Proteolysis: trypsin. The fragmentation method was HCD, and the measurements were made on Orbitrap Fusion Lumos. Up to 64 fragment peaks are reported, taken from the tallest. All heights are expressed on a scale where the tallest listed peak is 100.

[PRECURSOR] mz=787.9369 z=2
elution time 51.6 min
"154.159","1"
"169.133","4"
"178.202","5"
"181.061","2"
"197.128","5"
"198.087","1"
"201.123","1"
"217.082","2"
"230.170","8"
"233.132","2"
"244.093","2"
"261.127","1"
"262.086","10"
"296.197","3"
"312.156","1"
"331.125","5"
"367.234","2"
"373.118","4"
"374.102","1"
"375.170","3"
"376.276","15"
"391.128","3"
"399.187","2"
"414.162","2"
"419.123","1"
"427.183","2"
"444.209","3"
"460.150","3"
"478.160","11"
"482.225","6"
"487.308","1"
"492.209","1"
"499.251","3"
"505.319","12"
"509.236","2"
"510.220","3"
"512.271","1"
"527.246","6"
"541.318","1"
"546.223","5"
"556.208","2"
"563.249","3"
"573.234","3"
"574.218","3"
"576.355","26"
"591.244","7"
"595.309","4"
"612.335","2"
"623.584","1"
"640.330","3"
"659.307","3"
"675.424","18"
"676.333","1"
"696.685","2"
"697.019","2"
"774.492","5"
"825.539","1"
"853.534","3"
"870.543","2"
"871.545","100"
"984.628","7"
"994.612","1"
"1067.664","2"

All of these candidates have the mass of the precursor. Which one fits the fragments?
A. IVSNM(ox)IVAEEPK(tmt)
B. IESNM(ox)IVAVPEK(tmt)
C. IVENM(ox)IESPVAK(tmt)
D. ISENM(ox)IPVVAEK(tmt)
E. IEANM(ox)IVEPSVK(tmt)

(D)

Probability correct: 99%
Matched peaks: [(376.276, "y1"), (505.319, "y2"), (576.355, "y3"), (675.424, "y4"), (774.492, "y5"), (871.545, "y6"), (984.628, "y7"), (201.123, "b2"), (444.209, "b4"), (591.244, "b5"), (487.308, "y2-H2O"), (853.534, "y6-H2O"), (1067.664, "y8-CH4SO"), (312.156, "b3-H2O"), (427.183, "b4-NH3"), (527.246, "b5-CH4SO"), (573.234, "b5-H2O"), (574.218, "b5-NH3"), (640.330, "b6-CH4SO"), (563.249, "a5"), (169.133, "int. PV-CO"), (197.128, "int. PV"), (217.082, "int. SE"), (233.132, "int. M(ox)I-CO"), (244.093, "int. EN"), (261.127, "int. M(ox)I"), (262.086, "int. NM(ox)"), (296.197, "int. PVV"), (331.125, "int. SEN"), (367.234, "int. PVVA"), (373.118, "int. ENM(ox)-H2O"), (375.170, "int. NM(ox)I"), (391.128, "int. ENM(ox)"), (478.160, "int. SENM(ox)"), (230.170, "whole tag")]